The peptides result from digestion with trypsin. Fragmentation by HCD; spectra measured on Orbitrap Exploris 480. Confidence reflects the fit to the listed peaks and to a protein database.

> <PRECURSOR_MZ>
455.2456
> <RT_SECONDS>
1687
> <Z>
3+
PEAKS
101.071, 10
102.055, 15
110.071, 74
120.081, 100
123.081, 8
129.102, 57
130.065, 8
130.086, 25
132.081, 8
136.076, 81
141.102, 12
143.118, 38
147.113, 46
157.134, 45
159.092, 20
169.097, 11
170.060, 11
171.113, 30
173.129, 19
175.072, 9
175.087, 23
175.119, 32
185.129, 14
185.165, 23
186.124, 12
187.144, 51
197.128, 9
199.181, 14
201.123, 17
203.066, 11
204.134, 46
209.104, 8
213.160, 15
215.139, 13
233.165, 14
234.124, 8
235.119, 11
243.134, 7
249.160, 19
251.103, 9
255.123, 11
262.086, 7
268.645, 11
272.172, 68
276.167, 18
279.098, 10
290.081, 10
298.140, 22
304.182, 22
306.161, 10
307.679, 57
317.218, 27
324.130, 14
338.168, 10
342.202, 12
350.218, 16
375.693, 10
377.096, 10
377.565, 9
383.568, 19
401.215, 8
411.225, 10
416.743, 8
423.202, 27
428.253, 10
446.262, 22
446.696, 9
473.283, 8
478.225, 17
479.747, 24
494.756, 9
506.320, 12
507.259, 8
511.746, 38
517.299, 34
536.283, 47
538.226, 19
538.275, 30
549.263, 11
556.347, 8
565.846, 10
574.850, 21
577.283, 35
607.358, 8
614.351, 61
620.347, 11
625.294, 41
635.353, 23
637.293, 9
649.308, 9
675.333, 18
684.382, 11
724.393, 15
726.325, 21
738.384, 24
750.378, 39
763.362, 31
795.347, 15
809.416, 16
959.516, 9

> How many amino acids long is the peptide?
13 residues in total.

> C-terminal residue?
Lysine (K)

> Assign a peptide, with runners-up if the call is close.
- VVHADIDPAEIGK: 99%

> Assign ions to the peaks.
- imm. H, 110.071
- y6, 614.351
- y6++, 307.679
- y1-H2O, 129.102
- y2, 204.134
- y1, 147.113
- b7, 750.378
- y5, 517.299
- y3, 317.218
- y1-NH3, 130.086
- b6, 635.353
- y4, 446.262
- internal PAE, 298.140
- imm. E, 102.055
- internal HAD, 324.130
- y2-H2O, 186.124
- b7++, 375.693
- y4-H2O, 428.253
- internal PAEI, 411.225
- a6, 607.358

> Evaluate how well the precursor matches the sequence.
The computed m/z is 455.2454; the error is therefore +0.5 ppm.

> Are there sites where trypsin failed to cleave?
Missed cleavages: none.

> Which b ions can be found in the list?
b6 and b7.